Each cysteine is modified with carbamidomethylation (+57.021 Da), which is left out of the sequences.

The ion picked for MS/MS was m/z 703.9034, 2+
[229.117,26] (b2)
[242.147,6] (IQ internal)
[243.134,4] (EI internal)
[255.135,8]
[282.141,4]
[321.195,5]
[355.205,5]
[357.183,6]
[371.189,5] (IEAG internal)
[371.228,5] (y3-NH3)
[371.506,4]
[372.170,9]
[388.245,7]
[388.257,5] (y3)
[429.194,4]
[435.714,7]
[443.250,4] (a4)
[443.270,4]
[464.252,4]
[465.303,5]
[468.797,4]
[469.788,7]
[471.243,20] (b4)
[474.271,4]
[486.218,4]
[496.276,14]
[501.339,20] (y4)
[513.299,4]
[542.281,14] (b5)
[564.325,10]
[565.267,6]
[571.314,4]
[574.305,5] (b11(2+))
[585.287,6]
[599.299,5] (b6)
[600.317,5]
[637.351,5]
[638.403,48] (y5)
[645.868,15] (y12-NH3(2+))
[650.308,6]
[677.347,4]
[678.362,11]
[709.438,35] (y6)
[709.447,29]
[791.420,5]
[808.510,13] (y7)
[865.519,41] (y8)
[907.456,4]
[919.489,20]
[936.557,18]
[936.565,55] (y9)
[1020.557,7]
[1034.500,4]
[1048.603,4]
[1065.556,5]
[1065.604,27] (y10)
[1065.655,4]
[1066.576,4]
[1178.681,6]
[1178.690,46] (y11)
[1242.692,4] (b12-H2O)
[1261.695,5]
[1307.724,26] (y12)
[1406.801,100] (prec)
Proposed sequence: VEIEAGVAHIQLK
Confidence: very high, 99%
Not ruled out: none
Modified residues: none
Molecular formula: C63H107N17O19
Calculated monoisotopic mass: 1405.7929 Da
Matched intensity: 65%
Bonds covered: 11 of 12
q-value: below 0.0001
Neutral mass: 1405.792 Da

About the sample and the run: Sample: Caulobacter vibrioides NA1000. Sample conditions: strain: NA1000; medium: PYE. Protein digestion was performed with trypsin. Spectra from timsTOF Pro.